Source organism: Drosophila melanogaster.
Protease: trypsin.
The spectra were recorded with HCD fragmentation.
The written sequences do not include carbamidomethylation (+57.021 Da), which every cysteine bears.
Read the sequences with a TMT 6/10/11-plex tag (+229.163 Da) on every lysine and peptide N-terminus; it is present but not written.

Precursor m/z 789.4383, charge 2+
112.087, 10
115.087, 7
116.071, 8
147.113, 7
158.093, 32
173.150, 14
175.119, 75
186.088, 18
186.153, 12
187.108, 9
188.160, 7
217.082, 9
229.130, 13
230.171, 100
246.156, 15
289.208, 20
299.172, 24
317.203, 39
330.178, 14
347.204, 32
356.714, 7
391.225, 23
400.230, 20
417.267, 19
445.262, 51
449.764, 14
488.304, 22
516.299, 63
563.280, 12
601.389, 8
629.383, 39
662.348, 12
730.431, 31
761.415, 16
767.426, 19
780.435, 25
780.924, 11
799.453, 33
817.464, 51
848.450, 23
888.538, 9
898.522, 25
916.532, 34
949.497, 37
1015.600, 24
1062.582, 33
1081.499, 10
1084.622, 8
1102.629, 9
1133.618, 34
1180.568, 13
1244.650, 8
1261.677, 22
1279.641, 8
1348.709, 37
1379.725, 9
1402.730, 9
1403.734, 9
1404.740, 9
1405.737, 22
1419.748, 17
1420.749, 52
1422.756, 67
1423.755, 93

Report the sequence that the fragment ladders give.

Neutral mass 1576.862 Da (precursor m/z 789.4383, 2+).

y series, read from the C-terminus, starting from water plus a proton (19.018):
y1 175.119: +156.101 = R
y2 246.156: +71.037 = A
y3 347.204: +101.048 = T
y5 563.280: +216.076 = possibly D + T, or E + S
y6 662.348: +99.068 = V
y7 761.415: +99.067 = V
y8 848.450: +87.035 = S
y9 949.497: +101.047 = T
y10 1062.582: +113.085 = L/I
y11 1133.618: +71.036 = A
y12 1261.677: +128.059 = Q
How far from the last y ion to MH+? 316.19 = S with the terminal +229.16

b series from the N-terminal end, starting value H+ (1.007):
b1 317.203: +316.196 = S with the terminal +229.16
b2 445.262: +128.059 = Q
b3 516.299: +71.037 = A
b4 629.383: +113.084 = L/I
b5 730.431: +101.048 = T
b6 817.464: +87.033 = S
b7 916.532: +99.068 = V
b8 1015.600: +99.068 = V
b9 1102.629: +87.029 = S

b 1102.629 plus y 347.204 differs from the neutral mass plus two protons by 129.04 = E

The sequence assigned to this spectrum is SQALTSVVSETAR, and its computed mass is 1576.862 Da. The ladders do not distinguish L from I.

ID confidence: almost certain
Fragment assignments: 112.087 imm R-NH3, 158.093 y1-NH3, 175.119 y1, 187.108 int. SV, 217.082 int. SE, 229.130 y2-NH3, 230.171 cleaved tag, 246.156 y2, 289.208 a1, 317.203 b1, 330.178 y3-NH3, 347.204 y3, 417.267 a2, 445.262 b2, 488.304 a3, 516.299 b3, 563.280 y5, 601.389 a4, 629.383 b4, 662.348 y6, 730.431 b5, 761.415 y7, 780.435 prec-H2O++, 780.924 prec-NH3++, 799.453 b6-H2O, 817.464 b6, 848.450 y8, 888.538 a7, 898.522 b7-H2O, 916.532 b7, 949.497 y9, 1015.600 b8, 1062.582 y10, 1084.622 b9-H2O, 1102.629 b9, 1133.618 y11, 1244.650 y12-NH3, 1261.677 y12